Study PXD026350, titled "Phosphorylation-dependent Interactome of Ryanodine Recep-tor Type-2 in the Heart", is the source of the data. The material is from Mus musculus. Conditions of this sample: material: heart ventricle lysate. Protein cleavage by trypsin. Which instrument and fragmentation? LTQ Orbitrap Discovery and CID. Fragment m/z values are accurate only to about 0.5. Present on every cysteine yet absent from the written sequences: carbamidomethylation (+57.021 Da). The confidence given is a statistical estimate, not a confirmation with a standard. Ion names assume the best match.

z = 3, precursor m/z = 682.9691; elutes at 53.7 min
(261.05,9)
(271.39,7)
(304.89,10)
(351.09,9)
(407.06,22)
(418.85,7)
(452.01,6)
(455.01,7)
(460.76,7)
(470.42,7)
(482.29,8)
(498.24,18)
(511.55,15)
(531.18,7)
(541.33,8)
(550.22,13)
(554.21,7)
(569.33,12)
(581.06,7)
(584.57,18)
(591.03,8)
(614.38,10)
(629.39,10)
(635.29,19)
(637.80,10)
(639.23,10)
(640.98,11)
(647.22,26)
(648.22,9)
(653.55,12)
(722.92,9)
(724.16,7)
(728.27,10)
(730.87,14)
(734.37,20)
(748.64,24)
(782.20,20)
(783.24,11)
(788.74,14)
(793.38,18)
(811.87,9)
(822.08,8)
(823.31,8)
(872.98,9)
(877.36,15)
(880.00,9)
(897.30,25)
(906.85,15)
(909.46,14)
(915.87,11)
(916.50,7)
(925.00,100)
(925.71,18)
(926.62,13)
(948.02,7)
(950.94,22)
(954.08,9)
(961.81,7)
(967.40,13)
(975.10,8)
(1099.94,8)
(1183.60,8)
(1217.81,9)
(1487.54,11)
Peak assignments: 407.06: y(3) +LM(ox)K, 635.29: y(5) +EV, 782.20: y(6) +F, 897.30: y(7) +D, 550.22: y(9)++ +DS, 730.87: y(12)++ +FDV, 788.74: y(13)++ +D, 909.46: y(15)++ +LE, 734.37: b(6), 877.36: b(15)++, 950.94: b(16)++ +M(ox), 541.33: y(9)-H2O++, 455.01: b(4)-NH3, 811.87: b(14)-H2O++, 967.40: y(16)++ or y(8)-NH3, 783.24: y(6) isotope
Best candidate: NDLEDFDVDSDFEVLM(ox)K - 99%
Cleavages seen: 11 of 16
Protein match: Ryanodine receptor 2 (Ryr2, E9Q401)
Position in protein: 1332-1348
Species: Mus musculus
Observed mass: 2045.885 Da
Residues whose order the peaks leave open: N1-D2, L3-E4, D7-V8, D9-S10, E13-V14